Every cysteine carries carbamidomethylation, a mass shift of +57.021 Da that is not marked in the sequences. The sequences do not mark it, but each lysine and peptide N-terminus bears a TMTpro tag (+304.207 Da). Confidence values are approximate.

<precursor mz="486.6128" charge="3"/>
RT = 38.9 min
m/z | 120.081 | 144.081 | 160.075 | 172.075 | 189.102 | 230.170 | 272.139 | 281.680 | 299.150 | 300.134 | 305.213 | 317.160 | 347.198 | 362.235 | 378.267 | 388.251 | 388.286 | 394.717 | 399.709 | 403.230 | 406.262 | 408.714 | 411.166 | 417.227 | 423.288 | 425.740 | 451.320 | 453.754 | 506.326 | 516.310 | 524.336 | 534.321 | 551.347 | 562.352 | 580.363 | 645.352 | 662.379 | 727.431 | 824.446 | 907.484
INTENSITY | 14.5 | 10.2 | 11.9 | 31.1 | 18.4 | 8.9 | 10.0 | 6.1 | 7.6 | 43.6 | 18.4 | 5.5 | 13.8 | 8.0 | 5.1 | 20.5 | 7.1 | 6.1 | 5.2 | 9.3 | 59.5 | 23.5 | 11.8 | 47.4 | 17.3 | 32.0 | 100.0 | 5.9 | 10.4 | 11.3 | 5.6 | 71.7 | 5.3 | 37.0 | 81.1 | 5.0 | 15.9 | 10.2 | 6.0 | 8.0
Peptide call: TQQS(-h2o)FEK
Estimated confidence: fairly high, 90%
Competing matches: nothing close
Formula: C53[13C]14H106N12[15N]4O19
Protein: Ubiquitin-associated protein 2-like (UBAP2L, Q14157)
Residues: 989-995
Peak assignments: 451.320: y1, 580.363: y2, 534.321: b2, 406.262: b1, 562.352: y2-H2O, 305.213: intact tag, 662.379: b3, 120.081: imm F, 516.310: b2-H2O, 506.326: a2, 727.431: y3, 907.484: y5-NH3, 281.680: y2-H2O^2+, 453.754: y5-H2O^2+, 378.267: a1, 645.352: b3-NH3

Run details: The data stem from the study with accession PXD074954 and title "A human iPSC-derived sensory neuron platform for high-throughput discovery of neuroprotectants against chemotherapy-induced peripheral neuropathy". The sample was prepared from Homo sapiens. Experimental condition: run type: fraction series; extract: Fe-NTA phosphopeptide enrichment; fraction: 18. Peptides were generated by digestion with trypsin. Fragmentation was carried out by HCD, with Orbitrap Ascend as the instrument.